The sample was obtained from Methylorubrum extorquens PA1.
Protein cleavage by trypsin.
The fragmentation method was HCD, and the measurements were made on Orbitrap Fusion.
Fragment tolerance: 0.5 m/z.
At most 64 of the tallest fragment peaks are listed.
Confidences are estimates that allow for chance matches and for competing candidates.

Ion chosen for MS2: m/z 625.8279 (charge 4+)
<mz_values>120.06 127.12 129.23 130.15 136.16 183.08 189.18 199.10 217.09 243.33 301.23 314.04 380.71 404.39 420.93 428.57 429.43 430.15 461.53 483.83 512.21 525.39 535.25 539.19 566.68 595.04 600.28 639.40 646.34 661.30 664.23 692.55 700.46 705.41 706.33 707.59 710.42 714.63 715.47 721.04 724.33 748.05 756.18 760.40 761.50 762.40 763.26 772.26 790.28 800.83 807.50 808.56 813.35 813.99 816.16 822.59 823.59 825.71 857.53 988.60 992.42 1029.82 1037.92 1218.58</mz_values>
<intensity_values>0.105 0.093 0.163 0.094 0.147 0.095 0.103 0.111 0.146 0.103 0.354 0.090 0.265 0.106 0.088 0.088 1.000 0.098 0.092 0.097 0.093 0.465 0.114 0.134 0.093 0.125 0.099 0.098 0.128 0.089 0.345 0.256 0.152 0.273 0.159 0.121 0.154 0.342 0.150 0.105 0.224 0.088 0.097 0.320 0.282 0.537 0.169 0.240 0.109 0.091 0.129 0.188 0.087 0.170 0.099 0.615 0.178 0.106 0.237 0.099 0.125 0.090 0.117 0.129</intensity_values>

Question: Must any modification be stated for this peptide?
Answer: No, none to report.

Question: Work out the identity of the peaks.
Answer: 429.43 y(8)²⁺; 822.59 b(14)²⁺; 762.40 y(20)³⁺; 301.23 y(3); 714.63 y(13)²⁺; 760.40 y(7); 380.71 y(7)²⁺; 772.26 b(13)²⁺; 857.53 y(8); 129.23 y(1)-H2O; 136.16 immonium Y; 217.09 b(2); 646.34 y(6)-NH3; 707.59 b(12)²⁺; 1037.92 y(18)²⁺; 535.25 y(5); 199.10 b(2)-H2O; 120.06 immonium F; 189.18 a(2); 639.40 b(6)-NH3; 314.04 b(3)

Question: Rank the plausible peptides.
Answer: TDPLTKYPRPPFETPPQSFPGK
ID confidence: firm
Close rivals: none

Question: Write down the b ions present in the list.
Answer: b2, b3, b12, b13 and b14.

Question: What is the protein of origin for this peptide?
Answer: SDR family oxidoreductase (KEC54_23560, A0AAX3WCW7), residues 2 to 23; number of other genes with the same peptide: 2.

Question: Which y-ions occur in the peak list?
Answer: y3, y5, y7, y8, y13, y18 and y20.

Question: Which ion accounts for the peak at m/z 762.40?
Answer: The signal at m/z 762.40 is annotated y(20)³⁺: the last 20 residues (PLTKYPRPPFETPPQSFPGK), charge 3+.